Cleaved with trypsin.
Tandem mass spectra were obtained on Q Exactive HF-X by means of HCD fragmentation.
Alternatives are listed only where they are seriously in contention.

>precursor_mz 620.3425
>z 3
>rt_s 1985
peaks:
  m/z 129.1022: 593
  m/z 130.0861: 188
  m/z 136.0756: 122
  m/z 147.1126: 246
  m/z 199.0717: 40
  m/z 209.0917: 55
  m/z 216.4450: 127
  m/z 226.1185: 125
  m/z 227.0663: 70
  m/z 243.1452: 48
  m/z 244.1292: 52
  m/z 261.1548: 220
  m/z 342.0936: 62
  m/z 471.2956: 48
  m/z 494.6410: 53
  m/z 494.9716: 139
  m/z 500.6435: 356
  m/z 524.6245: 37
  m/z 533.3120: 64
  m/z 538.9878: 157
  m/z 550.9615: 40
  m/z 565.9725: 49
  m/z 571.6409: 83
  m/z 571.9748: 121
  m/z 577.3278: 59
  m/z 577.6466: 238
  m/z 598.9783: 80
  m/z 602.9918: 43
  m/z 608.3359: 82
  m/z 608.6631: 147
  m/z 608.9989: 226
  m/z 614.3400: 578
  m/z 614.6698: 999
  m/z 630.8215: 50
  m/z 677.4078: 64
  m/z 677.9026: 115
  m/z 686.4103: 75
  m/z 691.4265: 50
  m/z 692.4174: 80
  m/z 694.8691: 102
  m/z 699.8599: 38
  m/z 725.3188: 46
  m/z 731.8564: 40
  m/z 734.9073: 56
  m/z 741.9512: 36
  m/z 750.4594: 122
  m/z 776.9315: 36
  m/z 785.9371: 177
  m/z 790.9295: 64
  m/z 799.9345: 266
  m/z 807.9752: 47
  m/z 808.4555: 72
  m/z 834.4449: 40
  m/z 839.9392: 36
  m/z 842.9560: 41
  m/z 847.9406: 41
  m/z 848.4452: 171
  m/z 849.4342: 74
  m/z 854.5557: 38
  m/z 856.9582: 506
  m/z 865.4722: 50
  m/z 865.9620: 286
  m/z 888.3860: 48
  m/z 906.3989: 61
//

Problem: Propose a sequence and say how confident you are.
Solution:
1. EDDVRQYVVRKPLNK (prob. 99%)

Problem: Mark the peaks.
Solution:
y_1 147.11
y_2 261.15
y_4 471.30
y_7 854.56
y_12²⁺ 750.46
y_12³⁺ 500.64
y_13²⁺ 807.98
y_13³⁺ 538.99
y_14³⁺ 577.33
b_7 906.40
b_10²⁺ 630.82
b_11²⁺ 694.87
b_13²⁺ 799.93
b_14²⁺ 856.96
y_1-H2O 129.10
y_1-NH3 130.09
y_2-H2O 243.15
y_2-NH3 244.13
y_11-NH3²⁺ 692.42
y_12-NH3²⁺ 741.95
b_2-H2O 227.07
b_3-H2O 342.09
b_6-H2O 725.32
b_7-H2O 888.39
b_13-H2O²⁺ 790.93
b_14-H2O²⁺ 847.94
b_14-NH3²⁺ 848.45
parent-H2O³⁺ 614.34
parent-NH3³⁺ 614.67
Y immonium 136.08